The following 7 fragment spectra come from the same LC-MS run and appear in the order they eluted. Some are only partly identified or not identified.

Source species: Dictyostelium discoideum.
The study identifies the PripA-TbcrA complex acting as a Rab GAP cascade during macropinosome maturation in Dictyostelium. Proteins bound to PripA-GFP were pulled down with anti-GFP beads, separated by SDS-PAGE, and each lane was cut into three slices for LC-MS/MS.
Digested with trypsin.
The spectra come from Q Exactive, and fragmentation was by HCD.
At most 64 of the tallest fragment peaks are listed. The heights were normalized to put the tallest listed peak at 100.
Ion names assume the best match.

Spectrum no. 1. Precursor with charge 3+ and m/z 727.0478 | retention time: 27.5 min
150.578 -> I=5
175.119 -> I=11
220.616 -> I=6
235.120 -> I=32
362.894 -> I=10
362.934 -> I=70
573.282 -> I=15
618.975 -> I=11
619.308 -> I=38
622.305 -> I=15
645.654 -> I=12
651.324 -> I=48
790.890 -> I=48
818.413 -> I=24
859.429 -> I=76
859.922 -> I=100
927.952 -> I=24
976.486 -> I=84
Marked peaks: y(1) 175.12, int(PH) 235.12, y(15)^3 618.98, y(16)^3 651.32, y(13)^2 790.89, y(7) 818.41, y(14)^2 859.43, y(15)^2 927.95, y(16)^2 976.49
Peptide call: VKPHHYIHVLDNNTNVTR with a sodium ion in place of a proton (+21.982 Da); the site is not settled (confidence 40%)
Precursor neutral mass: 2178.122 Da

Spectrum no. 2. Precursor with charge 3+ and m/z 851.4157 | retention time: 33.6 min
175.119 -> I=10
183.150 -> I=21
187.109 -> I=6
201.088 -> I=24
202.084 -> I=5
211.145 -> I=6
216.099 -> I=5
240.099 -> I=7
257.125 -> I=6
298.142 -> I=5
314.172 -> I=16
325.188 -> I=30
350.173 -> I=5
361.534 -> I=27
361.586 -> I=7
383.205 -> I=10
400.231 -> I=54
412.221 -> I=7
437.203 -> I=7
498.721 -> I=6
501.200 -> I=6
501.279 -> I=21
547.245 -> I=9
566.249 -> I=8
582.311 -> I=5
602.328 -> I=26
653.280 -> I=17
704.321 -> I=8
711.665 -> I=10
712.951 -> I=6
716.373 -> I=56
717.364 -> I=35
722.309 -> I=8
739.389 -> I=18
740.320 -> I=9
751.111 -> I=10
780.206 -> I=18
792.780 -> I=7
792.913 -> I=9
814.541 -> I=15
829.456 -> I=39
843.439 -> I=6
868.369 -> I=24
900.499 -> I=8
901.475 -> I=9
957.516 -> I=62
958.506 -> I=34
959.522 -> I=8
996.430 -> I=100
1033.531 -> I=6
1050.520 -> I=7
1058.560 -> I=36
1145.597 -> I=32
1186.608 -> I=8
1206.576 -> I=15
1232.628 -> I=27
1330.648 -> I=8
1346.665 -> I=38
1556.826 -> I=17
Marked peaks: y(1) 175.12, int(PL-CO) 183.15, int(NS) 202.08, int(PL) 211.15, int(SQ) 216.10, int(QQ) 257.13, int(PLN) 325.19, b(2) 350.17, y(3)-NH3 383.21, y(3) 400.23, int(PLNS) 412.22, b(3) 437.20, b(8)^2 498.72, y(4) 501.28, b(9)^2 547.25, b(4) 566.25, y(5) 602.33, b(5) 653.28, b(12)^2 704.32, y(6) 716.37, b(6)-H2O 722.31, b(6) 740.32, y(7) 829.46, b(7) 868.37, y(8) 900.50, y(9) 957.52, b(8) 996.43, y(10) 1058.56, y(11) 1145.60, b(10) 1206.58, y(12) 1232.63, y(13) 1346.67, y(15) 1556.83
Peptide call: K[+58.0055]YSESSQQPLNSSTGAINTTPQR (confidence 70%)
Precursor neutral mass: 2551.225 Da

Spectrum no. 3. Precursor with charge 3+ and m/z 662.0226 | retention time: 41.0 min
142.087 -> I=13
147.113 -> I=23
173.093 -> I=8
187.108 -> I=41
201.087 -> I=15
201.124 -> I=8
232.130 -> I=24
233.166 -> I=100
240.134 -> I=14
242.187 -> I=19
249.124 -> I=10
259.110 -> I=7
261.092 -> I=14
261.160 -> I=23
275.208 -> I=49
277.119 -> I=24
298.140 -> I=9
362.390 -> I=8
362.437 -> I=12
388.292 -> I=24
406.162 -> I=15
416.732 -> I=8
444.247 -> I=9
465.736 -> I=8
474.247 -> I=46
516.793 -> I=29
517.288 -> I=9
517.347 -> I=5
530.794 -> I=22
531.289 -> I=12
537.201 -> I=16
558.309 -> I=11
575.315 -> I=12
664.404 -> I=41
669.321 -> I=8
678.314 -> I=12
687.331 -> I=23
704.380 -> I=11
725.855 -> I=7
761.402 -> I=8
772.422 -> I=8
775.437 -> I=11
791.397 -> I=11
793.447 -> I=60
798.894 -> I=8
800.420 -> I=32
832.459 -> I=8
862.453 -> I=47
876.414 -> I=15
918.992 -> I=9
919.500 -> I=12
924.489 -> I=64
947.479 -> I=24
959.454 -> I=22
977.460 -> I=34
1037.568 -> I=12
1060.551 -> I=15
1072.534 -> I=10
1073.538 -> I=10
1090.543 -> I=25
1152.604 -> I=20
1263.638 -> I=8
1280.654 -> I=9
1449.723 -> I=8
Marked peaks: no ion series assigned
Peptide call: unidentified
Precursor neutral mass: 1983.046 Da

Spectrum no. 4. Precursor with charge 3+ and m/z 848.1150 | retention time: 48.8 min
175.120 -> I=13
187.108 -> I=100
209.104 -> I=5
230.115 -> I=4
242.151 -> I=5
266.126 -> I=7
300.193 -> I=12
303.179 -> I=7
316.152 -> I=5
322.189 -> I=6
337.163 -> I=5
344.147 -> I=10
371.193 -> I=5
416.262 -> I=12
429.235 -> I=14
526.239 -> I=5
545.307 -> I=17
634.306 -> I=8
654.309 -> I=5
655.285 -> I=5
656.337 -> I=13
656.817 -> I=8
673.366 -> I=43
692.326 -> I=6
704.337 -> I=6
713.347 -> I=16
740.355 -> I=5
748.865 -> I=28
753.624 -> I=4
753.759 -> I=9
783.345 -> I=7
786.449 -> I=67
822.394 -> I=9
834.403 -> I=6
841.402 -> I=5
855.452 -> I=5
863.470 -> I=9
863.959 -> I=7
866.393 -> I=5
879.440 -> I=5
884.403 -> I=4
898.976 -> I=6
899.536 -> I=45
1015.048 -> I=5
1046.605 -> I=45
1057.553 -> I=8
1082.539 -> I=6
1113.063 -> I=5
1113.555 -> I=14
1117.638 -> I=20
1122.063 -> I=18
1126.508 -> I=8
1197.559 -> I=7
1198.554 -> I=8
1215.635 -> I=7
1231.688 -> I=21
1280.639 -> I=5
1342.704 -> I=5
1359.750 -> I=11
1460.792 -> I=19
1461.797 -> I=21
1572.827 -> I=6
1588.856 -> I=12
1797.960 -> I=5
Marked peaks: y(1) 175.12, int(AH) 209.10, int(QT) 230.12, int(LQ) 242.15, int(HQ) 266.13, b(2) 300.19, y(2) 303.18, int(K[+58.0055]E) 316.15, int(AHQ) 337.16, int(LQE) 371.19, y(3) 416.26, b(3) 429.24, y(4) 545.31, y(5)-NH3 656.34, y(5) 673.37, b(12)-H2O^2 704.34, b(12)^2 713.35, b(13)-NH3^2 740.36, b(13)^2 748.87, y(6) 786.45, b(14)^2 822.39, y(14)^2 863.47, y(15)^2 898.98, y(7) 899.54, y(8) 1046.61, y(18)^2 1057.55, b(9) 1082.54, y(19)-H2O^2 1113.06, y(19)-NH3^2 1113.56, y(9) 1117.64, y(19)^2 1122.06, y(10) 1231.69, y(11)-NH3 1342.70, y(11) 1359.75, y(12) 1460.79, y(12)+i 1461.80, y(13) 1588.86
Peptide call: IK[+58.0055]ESMVAHQTQNAFLLQEIQR (confidence 75%)
Precursor neutral mass: 2541.323 Da

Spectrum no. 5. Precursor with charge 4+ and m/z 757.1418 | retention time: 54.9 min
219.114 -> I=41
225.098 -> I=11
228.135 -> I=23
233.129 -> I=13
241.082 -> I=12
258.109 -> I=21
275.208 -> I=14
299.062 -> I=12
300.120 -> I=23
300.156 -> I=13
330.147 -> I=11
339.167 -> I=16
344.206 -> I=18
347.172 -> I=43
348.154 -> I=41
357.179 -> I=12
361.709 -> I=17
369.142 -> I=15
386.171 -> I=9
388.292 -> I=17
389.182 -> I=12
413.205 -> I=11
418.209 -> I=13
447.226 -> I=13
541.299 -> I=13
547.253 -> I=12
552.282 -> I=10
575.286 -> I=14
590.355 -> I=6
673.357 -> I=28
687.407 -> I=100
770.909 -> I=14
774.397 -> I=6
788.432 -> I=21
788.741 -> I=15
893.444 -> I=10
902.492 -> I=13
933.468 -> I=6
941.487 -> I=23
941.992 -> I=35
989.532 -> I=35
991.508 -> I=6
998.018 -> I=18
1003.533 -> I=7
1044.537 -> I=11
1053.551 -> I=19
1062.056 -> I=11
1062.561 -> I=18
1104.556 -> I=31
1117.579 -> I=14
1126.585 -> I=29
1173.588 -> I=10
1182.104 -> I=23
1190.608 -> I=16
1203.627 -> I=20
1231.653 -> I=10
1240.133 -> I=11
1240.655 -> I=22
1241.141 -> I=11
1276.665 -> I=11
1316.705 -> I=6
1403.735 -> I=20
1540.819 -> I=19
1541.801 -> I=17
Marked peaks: int(PSD) 300.12, int(AEV) 300.16, b(3)-NH3 330.15, int(EVQ-H2O) 339.17, b(3) 347.17, int(FAE) 348.15, int(EVQ) 357.18, int(PSDL) 413.21, b(4) 418.21, int(FAEV) 447.23, b(5) 547.25, y(6) 673.36, y(14)^2 770.91, y(7) 774.40, y(8) 902.49, y(17)^2 941.49, y(17)^2+i 941.99, y(9) 989.53, y(18)^2 998.02, y(19)-NH3^2 1053.55, y(19)^2 1062.06, y(19)^2+i 1062.56, y(10) 1104.56, b(20)-H2O^2 1117.58, b(20)^2 1126.59, y(21)-NH3^2 1182.10, y(21)^2 1190.61, y(11) 1203.63, y(22)-NH3^2 1231.65, y(22)^2 1240.13, y(12) 1316.71, y(13) 1403.74, y(14) 1540.82
Peptide call: AQFAEVQEQLNQVHSLVDSKTPSDLNK (confidence 75%)
Precursor neutral mass: 3024.538 Da

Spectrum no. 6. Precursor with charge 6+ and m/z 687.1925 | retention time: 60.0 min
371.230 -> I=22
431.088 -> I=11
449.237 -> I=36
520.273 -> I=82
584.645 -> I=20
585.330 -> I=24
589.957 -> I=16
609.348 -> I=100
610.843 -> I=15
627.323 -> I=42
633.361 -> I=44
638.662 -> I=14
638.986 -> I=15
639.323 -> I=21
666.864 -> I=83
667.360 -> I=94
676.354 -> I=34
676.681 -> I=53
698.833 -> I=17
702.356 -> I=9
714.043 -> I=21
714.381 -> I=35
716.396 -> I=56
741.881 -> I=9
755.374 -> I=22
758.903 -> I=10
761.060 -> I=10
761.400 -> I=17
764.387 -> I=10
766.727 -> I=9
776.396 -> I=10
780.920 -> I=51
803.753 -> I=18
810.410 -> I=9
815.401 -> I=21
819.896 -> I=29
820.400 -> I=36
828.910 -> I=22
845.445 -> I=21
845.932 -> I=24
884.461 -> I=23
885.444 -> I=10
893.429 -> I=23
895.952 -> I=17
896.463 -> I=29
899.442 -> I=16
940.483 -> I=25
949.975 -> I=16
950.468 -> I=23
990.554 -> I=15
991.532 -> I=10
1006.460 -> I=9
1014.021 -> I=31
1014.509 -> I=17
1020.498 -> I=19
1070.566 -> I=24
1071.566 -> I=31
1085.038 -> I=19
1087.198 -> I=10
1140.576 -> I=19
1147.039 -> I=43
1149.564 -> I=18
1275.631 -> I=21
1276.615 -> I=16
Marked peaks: b(3) 371.23, y(4) 449.24, y(5) 520.27, y(11)^2 609.35, b(16)^3 627.32, y(6) 633.36, y(12)^2 666.86, y(12)^2+i 667.36, b(17)^3 676.35, b(18)^3 714.04, b(18)^3+i 714.38, y(13)^2 716.40, b(13)^2 758.90, y(14)^2 780.92, y(15)^2 845.45, y(16)^2 895.95, b(16)^2 940.48, b(17)^2 1014.02, b(18)^2 1070.57
Peptide call: IKELESSRPVETFPHEFLWTEEVN[+0.9840]SRDLLIASQSK isolated at M+2 (confidence 90%)
Elemental formula: C184H287N47O60 | Calculated monoisotopic mass: 4115.0851 Da | Backbone bonds with an ion: 14 of 34 | Precursor neutral mass: 4117.111 Da (M+2 peak)

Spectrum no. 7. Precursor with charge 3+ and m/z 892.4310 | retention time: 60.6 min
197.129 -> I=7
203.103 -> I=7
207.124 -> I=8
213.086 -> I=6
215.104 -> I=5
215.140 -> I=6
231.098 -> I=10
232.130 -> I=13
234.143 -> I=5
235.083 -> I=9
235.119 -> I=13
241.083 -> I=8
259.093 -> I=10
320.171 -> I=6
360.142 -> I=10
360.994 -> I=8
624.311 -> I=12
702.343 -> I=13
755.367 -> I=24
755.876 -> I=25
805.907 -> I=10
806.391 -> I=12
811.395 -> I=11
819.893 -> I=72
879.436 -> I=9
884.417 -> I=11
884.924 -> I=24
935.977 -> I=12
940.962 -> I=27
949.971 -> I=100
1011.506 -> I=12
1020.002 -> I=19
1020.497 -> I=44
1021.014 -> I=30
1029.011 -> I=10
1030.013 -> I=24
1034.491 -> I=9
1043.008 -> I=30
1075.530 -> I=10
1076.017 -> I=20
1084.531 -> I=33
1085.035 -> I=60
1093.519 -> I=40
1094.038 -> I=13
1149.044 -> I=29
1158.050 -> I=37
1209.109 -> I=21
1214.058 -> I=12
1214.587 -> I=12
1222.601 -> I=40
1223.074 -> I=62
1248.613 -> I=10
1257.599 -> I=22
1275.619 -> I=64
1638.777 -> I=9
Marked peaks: int(PV) 197.13, int(ET-CO) 203.10, int(PH-CO) 207.12, int(ET-H2O) 213.09, y(2)-NH3 215.10, a(2) 215.14, int(ET) 231.10, y(2) 232.13, int(PH) 235.12, int(EE-H2O) 241.08, int(EE) 259.09, int(TEE) 360.14, int(PHEFL) 624.31, b(6) 702.34, b(13)^2 755.37, b(13)^2+i 755.88, b(14)^2 819.89, b(15)-H2O^2 884.42, b(15)-NH3^2 884.92, b(16)-H2O^2 940.96, b(16)^2 949.97, b(17)-NH3^2 1034.49, b(17)^2 1043.01, b(18)-H2O^2 1084.53, b(18)-H2O^2+i 1085.04, b(18)^2 1093.52, b(19)-H2O^2 1149.04, b(19)^2 1158.05, b(20)-NH3^2 1214.06, b(11)-H2O 1257.60, b(11) 1275.62, b(14) 1638.78
Peptide call: ELESSRPVETFPHEFLWTEEVN (confidence 90%)
Elemental formula: C121H175N29O40 | Calculated monoisotopic mass: 2674.2551 Da | Backbone bonds with an ion: 9 of 21 | Precursor neutral mass: 2674.271 Da